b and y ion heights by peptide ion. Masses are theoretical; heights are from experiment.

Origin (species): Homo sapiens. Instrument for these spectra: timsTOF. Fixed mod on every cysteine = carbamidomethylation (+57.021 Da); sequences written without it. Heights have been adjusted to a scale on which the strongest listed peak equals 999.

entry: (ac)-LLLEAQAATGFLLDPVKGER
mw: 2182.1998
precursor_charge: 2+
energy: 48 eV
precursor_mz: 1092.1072
mz: [269.186, 382.270, 489.278, 582.350, 685.399, 710.408, 781.445, 800.426, 913.510, 953.530, 1010.552, 1026.594, 1157.620, 1230.684, 1331.732, 1473.806]
relInt: [999, 756, 261, 567, 504, 486, 567, 306, 945, 333, 531, 432, 639, 585, 414, 585]
assignment: ["b2", "b3", "y4", "b5", "y6", "b6", "b7", "y7", "y8", "b9", "b10", "y9", "b11", "y11", "y12", "y14"]

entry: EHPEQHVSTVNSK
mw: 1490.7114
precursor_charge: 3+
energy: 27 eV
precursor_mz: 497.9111
mz: [267.109, 348.188, 493.204, 548.304, 613.312, 635.336]
relInt: [623, 495, 653, 890, 999, 722]
assignment: ["b2", "y3", "b4", "y5", "y11^2", "y6"]

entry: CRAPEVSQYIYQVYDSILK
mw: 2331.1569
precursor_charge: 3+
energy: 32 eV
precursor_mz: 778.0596
mz: [317.139, 369.705, 400.690, 460.313, 464.719, 546.251, 564.800, 602.793, 614.271, 684.324, 713.340, 738.403, 748.354, 797.888, 810.419, 837.472, 879.419, 928.431, 965.530, 973.001, 1091.494, 1128.594, 1204.578, 1241.678, 1367.641]
relInt: [417, 320, 782, 240, 902, 211, 999, 851, 417, 851, 394, 702, 440, 502, 274, 234, 605, 588, 691, 194, 382, 354, 166, 514, 342]
assignment: ["b2", "y6^2", "b7^2", "y4", "b8^2", "b9^2", "y9^2", "b10^2", "b5", "b11^2", "b6", "y6", "b12^2", "b13^2", "y13^2", "y7", "b14^2", "b8", "y8", "y16^2", "b9", "y9", "b10", "y10", "b11"]

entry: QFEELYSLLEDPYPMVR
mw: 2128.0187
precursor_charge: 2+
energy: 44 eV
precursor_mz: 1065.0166
mz: [276.134, 405.177, 502.281, 534.219, 647.304, 665.344, 762.397, 810.367, 877.424, 897.399, 1006.466, 1010.483, 1119.550, 1123.567, 1232.634, 1252.610, 1319.666, 1367.637, 1482.730]
relInt: [624, 541, 575, 308, 608, 516, 416, 749, 999, 558, 200, 608, 758, 491, 691, 466, 558, 250, 566]
assignment: ["b2", "b3", "y4", "b4", "b5", "y5", "y6", "b6", "y7", "b7", "y8", "b8", "y9", "b9", "y10", "b10", "y11", "b11", "y12"]

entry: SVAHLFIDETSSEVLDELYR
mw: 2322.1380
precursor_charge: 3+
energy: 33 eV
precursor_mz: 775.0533
mz: [328.182, 338.182, 395.204, 451.266, 454.248, 506.759, 508.288, 557.282, 562.285, 580.309, 600.798, 605.801, 644.314, 655.356, 656.325, 695.336, 708.836, 758.370, 768.440, 808.420, 814.912, 834.902, 883.467, 907.488, 936.947, 993.489, 1012.510, 1033.507, 1036.531, 1113.557, 1123.563, 1200.589, 1210.595, 1287.622, 1311.643, 1416.664, 1515.733]
relInt: [223, 164, 132, 107, 261, 204, 134, 999, 245, 123, 177, 281, 132, 154, 331, 352, 127, 325, 252, 445, 238, 227, 209, 225, 159, 227, 150, 250, 123, 125, 179, 173, 100, 200, 266, 152, 129]
assignment: ["b6^2", "y2", "b4", "y3", "y7^2", "b9^2", "b5", "b10^2", "y9^2", "y4", "b11^2", "y10^2", "b12^2", "b6", "y11^2", "y5", "b13^2", "b14^2", "b7", "y6", "b15^2", "y14^2", "b8", "y7", "b17^2", "b18^2", "b9", "y17^2", "y8", "b10", "y9", "b11", "y10", "b12", "y11", "b13", "b14"]

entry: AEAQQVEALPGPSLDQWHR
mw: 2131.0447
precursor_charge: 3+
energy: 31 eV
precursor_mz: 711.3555
mz: [272.124, 312.178, 400.183, 498.257, 519.759, 528.241, 548.270, 596.797, 626.316, 627.310, 653.339, 688.857, 741.343, 753.378, 756.352, 802.913, 827.389, 854.427, 866.942, 930.971, 940.473, 941.459, 966.490, 979.474, 1037.526, 1038.512, 1094.548, 1095.533, 1191.600, 1192.586]
relInt: [200, 283, 96, 185, 224, 272, 192, 999, 157, 255, 183, 429, 290, 418, 218, 172, 139, 213, 296, 120, 131, 128, 115, 189, 78, 196, 139, 74, 113, 276]
assignment: ["b3", "y2", "b4", "y3", "y8^2", "b5", "y9^2", "y10^2", "y4", "b6", "y11^2", "y12^2", "y5", "y13^2", "b7", "y14^2", "b8", "y6", "y15^2", "y16^2", "b9", "y7", "y17^2", "b18^2", "b10", "y8", "b11", "y9", "b12", "y10"]

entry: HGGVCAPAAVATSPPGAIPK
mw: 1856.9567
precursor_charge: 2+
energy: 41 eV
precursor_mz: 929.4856
mz: [244.166, 511.208, 582.245, 679.414, 750.335, 766.446, 821.372, 867.493, 1092.526, 1276.726]
relInt: [521, 978, 510, 999, 776, 489, 287, 553, 330, 521]
assignment: ["y2", "b5", "b6", "y7", "b8", "y8", "b9", "y9", "b12", "y14"]

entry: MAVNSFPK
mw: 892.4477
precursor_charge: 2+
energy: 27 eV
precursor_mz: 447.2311
mz: [478.266, 503.228, 592.309, 691.377, 762.414]
relInt: [517, 471, 354, 999, 494]
assignment: ["y4", "b5", "y5", "y6", "y7"]